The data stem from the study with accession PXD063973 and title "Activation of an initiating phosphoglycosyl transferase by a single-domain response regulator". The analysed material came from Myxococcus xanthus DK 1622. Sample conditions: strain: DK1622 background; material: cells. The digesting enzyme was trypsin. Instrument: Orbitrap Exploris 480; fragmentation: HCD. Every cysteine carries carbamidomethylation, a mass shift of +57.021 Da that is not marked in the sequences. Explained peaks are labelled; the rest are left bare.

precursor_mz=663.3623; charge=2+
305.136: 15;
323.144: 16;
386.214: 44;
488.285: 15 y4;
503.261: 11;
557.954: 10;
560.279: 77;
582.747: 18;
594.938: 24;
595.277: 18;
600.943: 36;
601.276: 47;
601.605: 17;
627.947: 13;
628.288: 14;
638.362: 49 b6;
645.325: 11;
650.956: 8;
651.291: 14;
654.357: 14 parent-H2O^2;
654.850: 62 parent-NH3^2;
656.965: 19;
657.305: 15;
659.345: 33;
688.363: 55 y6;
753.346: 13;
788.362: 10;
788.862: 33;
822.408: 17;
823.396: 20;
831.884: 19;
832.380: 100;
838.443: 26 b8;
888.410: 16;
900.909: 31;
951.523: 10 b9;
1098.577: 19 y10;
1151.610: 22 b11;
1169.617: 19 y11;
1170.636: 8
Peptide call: RAPVVDAELAER
P(correct): 99%
Runners-up: n/a
Mods: none; Elemental formula: C56H96N18O19; Explained intensity: 28%; Source protein: Uncharacterized protein (MXAN_4289, Q1D4F9); Order not shown by the fragments: P3-D6, A7-E8, A10-E11